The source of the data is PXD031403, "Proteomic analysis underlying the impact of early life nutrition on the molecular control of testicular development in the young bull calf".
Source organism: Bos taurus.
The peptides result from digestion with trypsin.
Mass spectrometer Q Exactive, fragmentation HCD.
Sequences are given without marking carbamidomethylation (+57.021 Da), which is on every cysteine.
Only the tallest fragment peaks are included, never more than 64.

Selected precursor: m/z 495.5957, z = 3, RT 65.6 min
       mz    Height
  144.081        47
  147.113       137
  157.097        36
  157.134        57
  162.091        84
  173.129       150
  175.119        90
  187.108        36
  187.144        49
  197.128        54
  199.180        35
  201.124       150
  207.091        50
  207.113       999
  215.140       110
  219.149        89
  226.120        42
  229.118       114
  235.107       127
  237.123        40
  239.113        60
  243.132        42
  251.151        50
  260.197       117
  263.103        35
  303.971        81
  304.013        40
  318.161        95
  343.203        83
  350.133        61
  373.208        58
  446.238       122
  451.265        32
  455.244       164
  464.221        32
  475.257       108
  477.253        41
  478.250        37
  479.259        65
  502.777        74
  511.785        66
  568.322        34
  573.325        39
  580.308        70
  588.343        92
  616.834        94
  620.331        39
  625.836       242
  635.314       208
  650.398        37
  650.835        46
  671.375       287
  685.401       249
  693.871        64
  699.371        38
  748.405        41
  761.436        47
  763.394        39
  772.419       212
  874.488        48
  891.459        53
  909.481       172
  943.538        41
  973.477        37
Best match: SFDLIHTPQGELK
Match confidence: secure, 99%
PTMs: none; Precursor mass error: -1.2 ppm; Explained intensity: 60%; Backbone bonds with an ion: 9 of 12; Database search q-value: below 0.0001; Order not shown by the fragments: P8-E11
Annotated peaks: 147.113 (y1), 260.197 (y2), 671.375 (y6), 772.419 (y7), 909.481 (y8), 455.244 (y8^2+), 511.785 (y9^2+), 568.322 (y10^2+), 625.836 (y11^2+), 699.371 (y12^2+), 235.107 (b2), 350.133 (b3), 891.459 (y8-H2O), 446.238 (y8-H2O^2+), 502.777 (y9-H2O^2+), 616.834 (y11-H2O^2+), 207.113 (a2), 201.124 (int. DL-CO), 215.140 (int. EL-CO), 226.120 (int. PQ), 229.118 (int. DL), 239.113 (int. HT), 243.132 (int. EL), 251.151 (int. IH), 263.103 (int. FD), 464.221 (int. HTPQ), 479.259 (int. DLIH)